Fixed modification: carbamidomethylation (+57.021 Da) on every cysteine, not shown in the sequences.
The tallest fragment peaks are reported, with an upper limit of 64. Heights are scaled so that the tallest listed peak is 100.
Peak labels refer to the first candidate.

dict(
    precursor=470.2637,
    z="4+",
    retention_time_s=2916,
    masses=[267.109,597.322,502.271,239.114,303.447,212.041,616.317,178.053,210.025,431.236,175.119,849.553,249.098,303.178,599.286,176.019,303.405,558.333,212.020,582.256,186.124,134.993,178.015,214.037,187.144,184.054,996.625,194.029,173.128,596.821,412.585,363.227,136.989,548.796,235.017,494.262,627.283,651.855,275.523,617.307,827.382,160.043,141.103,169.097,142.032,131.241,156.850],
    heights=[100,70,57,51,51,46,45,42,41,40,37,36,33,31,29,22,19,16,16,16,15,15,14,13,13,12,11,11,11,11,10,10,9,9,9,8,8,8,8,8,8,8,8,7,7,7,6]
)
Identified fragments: 175.119 = y1, 303.178 = y2, 431.236 = y3, 502.271 = y4, 616.317 = y5, 267.109 = b2, 558.333 = b10++, 599.286 = y5-NH3, 249.098 = b2-H2O, 239.114 = a2, 141.103 = internal-PA-CO, 169.097 = internal-PA
Likeliest peptide: HEPAKPKLTLFNAQQR (0.90)
Molecular formula: C84H136N26O23
Theoretical neutral mass: 1877.0272 Da
Error: -0.8 ppm
Cleavages seen: 7 of 15
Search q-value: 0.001
Protein match: Uncharacterized protein (Dvir\GJ10887, B4M473)
Residues: 455-470
Species: Drosophila virilis
Measured neutral mass: 1877.026 Da

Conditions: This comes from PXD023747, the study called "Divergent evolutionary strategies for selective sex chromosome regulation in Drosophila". The material is from Drosophila virilis. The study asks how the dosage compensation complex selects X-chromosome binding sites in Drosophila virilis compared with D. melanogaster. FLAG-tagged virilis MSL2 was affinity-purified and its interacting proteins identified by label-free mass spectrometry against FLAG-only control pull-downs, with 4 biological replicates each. Experimental condition: treatment: FLAG pull-down of MSL2vir-FLAG; extract: anti-FLAG affinity purification, on-bead tryptic digest. The proteins were cleaved with trypsin. Measured on Q Exactive HF (HCD).